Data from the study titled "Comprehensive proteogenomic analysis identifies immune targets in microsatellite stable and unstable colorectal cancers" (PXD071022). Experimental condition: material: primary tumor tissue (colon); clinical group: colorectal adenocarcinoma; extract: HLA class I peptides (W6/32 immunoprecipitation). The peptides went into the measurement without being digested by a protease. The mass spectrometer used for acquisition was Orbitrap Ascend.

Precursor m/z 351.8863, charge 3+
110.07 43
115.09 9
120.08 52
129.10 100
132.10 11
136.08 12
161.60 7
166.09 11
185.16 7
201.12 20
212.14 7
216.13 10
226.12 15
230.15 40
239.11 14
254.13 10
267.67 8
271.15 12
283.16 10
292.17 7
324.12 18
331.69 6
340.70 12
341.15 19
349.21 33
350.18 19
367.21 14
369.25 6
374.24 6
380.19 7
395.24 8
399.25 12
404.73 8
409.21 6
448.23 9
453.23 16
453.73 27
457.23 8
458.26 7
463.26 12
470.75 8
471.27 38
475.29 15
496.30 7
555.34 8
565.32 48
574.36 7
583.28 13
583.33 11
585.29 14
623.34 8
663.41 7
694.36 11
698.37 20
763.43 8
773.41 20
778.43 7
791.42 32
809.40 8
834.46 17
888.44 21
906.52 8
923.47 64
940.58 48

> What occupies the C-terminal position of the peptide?
Leucine or isoleucine, L/I.

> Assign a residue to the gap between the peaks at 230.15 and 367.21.
Delta = 137.06; match: histidine (H) (residue mass 137.06).

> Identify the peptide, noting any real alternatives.
KTHLVTKNL (0.99)

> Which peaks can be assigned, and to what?
  132.10 y1
  374.24 y3
  475.29 y4
  574.36 y5
  230.15 b2
  367.21 b3
  458.26 y4-17
  212.14 b2-18
  350.18 b3-17
  463.26 b4-17
  110.07 Imm-H